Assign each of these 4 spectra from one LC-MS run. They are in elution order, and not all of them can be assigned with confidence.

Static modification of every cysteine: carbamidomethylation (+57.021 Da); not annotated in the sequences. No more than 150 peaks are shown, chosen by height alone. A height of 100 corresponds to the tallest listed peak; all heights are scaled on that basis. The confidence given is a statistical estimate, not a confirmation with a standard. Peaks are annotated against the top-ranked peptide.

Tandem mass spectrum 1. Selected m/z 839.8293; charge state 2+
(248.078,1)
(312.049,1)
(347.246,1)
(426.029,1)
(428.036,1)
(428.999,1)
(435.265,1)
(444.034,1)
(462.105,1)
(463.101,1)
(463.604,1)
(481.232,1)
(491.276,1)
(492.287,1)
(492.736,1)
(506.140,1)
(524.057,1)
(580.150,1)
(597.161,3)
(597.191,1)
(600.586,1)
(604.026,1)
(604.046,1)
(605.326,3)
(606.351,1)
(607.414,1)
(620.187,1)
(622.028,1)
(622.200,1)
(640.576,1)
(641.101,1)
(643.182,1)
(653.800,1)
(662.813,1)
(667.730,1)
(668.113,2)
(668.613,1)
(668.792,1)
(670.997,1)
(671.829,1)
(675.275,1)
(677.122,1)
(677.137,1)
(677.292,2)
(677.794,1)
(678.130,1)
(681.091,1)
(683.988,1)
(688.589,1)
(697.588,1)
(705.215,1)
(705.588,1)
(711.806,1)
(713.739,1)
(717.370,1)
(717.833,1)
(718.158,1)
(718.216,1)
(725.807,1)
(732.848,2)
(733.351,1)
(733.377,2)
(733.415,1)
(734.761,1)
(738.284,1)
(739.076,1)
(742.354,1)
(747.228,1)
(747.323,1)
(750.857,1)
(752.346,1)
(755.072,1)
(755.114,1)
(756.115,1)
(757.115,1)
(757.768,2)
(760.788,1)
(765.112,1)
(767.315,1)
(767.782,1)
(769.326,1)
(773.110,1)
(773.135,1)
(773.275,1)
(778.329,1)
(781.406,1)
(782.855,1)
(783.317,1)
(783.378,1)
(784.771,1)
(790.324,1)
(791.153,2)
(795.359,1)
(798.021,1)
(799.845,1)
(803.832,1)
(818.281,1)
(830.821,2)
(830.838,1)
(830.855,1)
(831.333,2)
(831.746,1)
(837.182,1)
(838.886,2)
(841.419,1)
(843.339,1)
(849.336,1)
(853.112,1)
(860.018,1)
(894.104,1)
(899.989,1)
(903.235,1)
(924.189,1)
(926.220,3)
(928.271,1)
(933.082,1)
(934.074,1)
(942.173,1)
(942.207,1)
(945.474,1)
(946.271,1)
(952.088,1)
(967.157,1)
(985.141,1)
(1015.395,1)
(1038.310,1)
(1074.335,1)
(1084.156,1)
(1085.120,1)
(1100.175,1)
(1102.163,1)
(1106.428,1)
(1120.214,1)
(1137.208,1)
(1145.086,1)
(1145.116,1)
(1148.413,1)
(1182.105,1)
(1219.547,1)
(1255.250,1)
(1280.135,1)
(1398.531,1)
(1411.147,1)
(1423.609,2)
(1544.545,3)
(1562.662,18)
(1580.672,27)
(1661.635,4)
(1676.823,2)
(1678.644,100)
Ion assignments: y5 at 491.276 | y7 at 605.326 | y13-NH3(2+) at 668.792 | y13(2+) at 677.292 | y13(2+) iso1 at 677.794 | y14-H3PO4(2+) at 711.806 | y8 at 733.377 | b15-H2O(2+) at 757.768 | y14(2+) at 760.788 | p-H2O(2+) at 830.821 | b8-H2O at 928.271 | y10-NH3 at 945.474 | b8 at 946.271 | b9 at 1074.335 | p at 1678.644
Best match: ASS[Phospho]HS[Phospho]SQTQGGGSVTK
Match confidence: unlikely
Other possibilities: ASS[Phospho]HSS[Phospho]QTQGGGSVTK (unlikely); ASS[Phospho]HSSQT[Phospho]QGGGSVTK (unlikely); AS[Phospho]SHS[Phospho]SQTQGGGSVTK (unlikely)
Too few site-determining ions to place the modification firmly.

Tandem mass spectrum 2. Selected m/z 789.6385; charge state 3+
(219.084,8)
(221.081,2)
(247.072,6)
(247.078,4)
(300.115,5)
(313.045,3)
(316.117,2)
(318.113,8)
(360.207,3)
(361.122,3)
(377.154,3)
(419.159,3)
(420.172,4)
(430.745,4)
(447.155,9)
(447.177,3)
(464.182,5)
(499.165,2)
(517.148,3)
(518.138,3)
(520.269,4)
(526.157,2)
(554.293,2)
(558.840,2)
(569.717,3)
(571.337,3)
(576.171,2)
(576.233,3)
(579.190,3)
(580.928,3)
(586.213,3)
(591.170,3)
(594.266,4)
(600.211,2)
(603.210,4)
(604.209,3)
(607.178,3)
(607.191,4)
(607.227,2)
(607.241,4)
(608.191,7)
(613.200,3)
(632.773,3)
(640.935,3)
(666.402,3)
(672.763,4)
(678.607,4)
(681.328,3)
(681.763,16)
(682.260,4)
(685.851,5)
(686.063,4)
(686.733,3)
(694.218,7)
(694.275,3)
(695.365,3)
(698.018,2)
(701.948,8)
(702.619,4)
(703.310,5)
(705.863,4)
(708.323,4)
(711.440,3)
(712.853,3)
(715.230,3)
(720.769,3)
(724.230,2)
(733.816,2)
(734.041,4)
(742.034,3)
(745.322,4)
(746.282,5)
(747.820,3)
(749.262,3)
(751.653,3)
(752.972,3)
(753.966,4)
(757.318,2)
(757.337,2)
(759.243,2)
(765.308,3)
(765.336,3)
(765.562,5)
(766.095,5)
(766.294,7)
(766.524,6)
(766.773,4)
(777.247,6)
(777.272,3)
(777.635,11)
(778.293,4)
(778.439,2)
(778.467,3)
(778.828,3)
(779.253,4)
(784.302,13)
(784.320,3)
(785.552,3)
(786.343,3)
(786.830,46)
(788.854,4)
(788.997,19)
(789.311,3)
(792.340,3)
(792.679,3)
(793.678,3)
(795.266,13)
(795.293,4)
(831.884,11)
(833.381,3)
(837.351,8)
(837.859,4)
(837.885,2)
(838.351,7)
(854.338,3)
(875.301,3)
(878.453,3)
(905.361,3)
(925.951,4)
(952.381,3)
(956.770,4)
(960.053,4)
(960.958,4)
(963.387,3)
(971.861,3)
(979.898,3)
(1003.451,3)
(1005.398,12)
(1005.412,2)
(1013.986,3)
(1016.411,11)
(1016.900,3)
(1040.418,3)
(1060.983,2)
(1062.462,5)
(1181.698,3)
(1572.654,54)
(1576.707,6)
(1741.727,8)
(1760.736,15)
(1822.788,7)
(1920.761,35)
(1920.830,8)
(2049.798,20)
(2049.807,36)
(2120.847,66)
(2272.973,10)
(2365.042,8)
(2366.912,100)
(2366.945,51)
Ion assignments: b2 at 247.072 | b3 at 318.113 | a4 at 419.159 | b4 at 447.155 | y4 at 576.233 | a5 at 579.190 | b5 at 607.191 | y11-H3PO4(2+) at 632.773 | y11-H2O(2+) at 672.763 | y11(2+) at 681.763 | y11(2+) iso1 at 682.260 | b6 at 694.218 | b7-H2O at 777.247 | y13(2+) at 786.830 | b7 at 795.266 | y15-H3PO4(2+) at 831.884 | y14(2+) at 837.351 | y14(2+) iso1 at 837.859 | y16-NH3(2+) at 952.381 | b9 at 1005.398 | y17-H2O(2+) at 1016.411 | y17-NH3(2+) at 1016.900 | y13 at 1572.654 | y15 at 1760.736 | y16-H3PO4 at 1822.788 | y16 at 1920.761 | y17 at 2049.807 | y18 at 2120.847 | p at 2366.912
Best match: DMAECSTPLPEDCSPTHS[Phospho]PR
Match confidence: likely
Other possibilities: DMAECSTPLPEDCS[Phospho]PTHSPR (unlikely)
Too few site-determining ions to place the modification firmly.

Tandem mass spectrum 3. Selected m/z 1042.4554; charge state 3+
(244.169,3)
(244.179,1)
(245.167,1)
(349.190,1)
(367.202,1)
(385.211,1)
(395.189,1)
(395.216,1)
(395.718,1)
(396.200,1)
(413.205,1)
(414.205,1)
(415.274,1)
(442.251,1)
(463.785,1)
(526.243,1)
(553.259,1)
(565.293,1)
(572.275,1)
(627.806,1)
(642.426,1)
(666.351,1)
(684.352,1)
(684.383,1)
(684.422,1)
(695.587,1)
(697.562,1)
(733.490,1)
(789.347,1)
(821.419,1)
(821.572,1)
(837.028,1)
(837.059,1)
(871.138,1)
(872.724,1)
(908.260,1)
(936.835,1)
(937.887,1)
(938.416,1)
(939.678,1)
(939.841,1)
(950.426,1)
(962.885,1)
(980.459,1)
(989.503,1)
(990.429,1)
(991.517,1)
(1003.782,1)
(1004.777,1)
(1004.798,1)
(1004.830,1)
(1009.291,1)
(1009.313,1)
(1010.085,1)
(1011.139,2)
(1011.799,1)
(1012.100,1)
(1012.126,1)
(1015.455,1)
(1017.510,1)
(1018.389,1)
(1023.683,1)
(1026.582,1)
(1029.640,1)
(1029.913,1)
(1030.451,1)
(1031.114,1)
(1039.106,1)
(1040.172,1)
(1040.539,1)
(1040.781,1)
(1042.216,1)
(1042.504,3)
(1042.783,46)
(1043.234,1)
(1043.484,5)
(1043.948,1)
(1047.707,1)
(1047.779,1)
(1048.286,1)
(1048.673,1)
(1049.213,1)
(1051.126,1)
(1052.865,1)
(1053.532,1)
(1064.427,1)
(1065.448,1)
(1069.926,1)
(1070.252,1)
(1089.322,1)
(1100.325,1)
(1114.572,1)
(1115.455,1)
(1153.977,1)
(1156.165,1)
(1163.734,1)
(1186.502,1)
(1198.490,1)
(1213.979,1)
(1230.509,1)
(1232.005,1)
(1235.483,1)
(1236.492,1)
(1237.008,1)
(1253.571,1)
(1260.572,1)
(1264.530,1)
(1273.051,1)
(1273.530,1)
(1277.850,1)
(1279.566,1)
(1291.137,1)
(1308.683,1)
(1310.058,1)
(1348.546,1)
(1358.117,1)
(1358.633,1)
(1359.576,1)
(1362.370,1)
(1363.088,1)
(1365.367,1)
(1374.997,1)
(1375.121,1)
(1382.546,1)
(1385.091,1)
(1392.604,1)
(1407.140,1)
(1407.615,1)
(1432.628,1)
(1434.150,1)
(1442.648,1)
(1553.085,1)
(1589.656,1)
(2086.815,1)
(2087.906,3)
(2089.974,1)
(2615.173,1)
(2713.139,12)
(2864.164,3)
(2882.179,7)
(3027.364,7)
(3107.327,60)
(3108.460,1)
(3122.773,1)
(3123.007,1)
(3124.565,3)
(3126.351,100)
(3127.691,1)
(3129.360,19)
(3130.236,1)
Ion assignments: y2 at 244.169 | a4 at 385.211 | b4-H2O at 395.189 | b4 at 413.205 | y5-H2O at 553.259 | y6-H2O at 666.351 | y6 at 684.352 | y7 at 821.419 | b10-H2O at 980.459 | y9 at 989.503 | y18-H3PO4(2+) at 1015.455 | y18(2+) at 1064.427 | y11 at 1253.571 | y22-NH3(2+) at 1264.530 | y22(2+) at 1273.051 | y24-NH3(2+) at 1348.546 | b26-H3PO4(2+) at 1392.604 | y24-H3PO4 at 2615.173 | y24 at 2713.139 | b26-H2O at 2864.164 | b26 at 2882.179
Best match: EPSVPASCAVSATYERS[Phospho]PS[Phospho]PAHLPDDPK
Match confidence: unlikely
Other possibilities: EPSVPAS[Phospho]CAVSATYERSPS[Phospho]PAHLPDDPK (unlikely); EPSVPAS[Phospho]CAVSATYERS[Phospho]PSPAHLPDDPK (unlikely); EPSVPASCAVS[Phospho]ATYERSPS[Phospho]PAHLPDDPK (unlikely)
Too few site-determining ions to place the modification firmly.

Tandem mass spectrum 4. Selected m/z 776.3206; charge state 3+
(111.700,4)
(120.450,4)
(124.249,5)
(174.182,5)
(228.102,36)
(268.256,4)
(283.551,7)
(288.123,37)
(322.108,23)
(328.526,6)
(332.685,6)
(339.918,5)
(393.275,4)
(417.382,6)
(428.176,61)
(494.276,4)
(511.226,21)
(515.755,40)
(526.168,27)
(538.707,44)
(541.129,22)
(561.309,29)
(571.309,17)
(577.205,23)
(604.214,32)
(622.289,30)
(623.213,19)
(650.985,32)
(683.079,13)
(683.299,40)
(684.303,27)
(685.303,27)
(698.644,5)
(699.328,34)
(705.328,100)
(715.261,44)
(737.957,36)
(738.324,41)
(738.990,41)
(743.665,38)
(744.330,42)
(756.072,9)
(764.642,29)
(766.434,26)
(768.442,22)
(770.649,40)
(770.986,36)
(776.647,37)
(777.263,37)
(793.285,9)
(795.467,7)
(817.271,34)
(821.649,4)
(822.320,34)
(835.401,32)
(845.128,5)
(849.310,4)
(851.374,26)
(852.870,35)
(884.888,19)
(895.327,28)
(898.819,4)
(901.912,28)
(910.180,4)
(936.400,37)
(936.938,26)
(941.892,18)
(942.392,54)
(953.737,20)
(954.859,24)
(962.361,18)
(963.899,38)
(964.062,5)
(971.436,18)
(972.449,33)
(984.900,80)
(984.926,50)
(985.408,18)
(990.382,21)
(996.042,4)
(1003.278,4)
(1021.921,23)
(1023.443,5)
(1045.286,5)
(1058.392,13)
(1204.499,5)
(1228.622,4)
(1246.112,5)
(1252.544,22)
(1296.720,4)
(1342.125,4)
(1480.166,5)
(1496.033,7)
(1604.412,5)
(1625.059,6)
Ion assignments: b3 at 288.123 | b5-H3PO4 at 428.176 | b7-H3PO4 at 622.289 | b6 at 623.213 | y12(2+) at 683.299 | p-H3PO4(3+) at 743.665 | y6 at 766.434 | p-NH3(3+) at 770.649 | p-NH3(3+) iso1 at 770.986 | y15(2+) at 852.870 | b9 at 962.361 | y18-H3PO4(2+) at 971.436 | y17(2+) at 984.900 | y17(2+) iso1 at 985.408 | b10-H2O at 1058.392
Best match: GTEAS[Phospho]PPQNNSGSSS[Phospho]PVFTFR
Match confidence: possible
Other possibilities: GTEAS[Phospho]PPQNNSGSS[Phospho]SPVFTFR (unlikely); GTEAS[Phospho]PPQNNSGS[Phospho]SSPVFTFR (unlikely)
Too few site-determining ions to place the modification firmly.

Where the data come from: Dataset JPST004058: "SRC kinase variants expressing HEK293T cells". The origin of the sample is Homo sapiens. Experimental condition: strain: HEK293T; material: cell lysate; extract: TiO2 phosphopeptide enrichment; genotype: GFP only (control). Peptides were produced with trypsin as the protease.